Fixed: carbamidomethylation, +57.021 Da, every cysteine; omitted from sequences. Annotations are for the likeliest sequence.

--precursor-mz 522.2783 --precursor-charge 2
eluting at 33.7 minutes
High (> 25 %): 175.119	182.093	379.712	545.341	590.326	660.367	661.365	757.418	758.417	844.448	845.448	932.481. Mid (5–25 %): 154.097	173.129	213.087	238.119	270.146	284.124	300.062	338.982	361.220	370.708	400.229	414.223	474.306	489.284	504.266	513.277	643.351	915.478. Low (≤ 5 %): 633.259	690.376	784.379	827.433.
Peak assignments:
ion	m/z
y1 +R	175.119
y3 +VS	361.220
y4 +I	474.306
y5 +A	545.341
y6 +D	660.367
y7 +P	757.418
y8 +S	844.448
y8-NH3	827.433
b2-H2O	182.093
prec-H2O++	513.277
int. PDA	284.124
Peptide: QASPDAIVSR
Estimated confidence: very high
Alternative assignments: none close
Mods: none; Formula: C43H74N14O16; Theoretical neutral mass: 1042.5407 Da; Mass error: +1.3 ppm; Explained intensity: 35%; Bond coverage: 7 of 9; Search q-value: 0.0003; Species: Salmo salar

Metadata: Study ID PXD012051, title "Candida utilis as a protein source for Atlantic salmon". Source organism: Salmo salar. The sample was digested using trypsin. Instrument for these spectra: Q Exactive.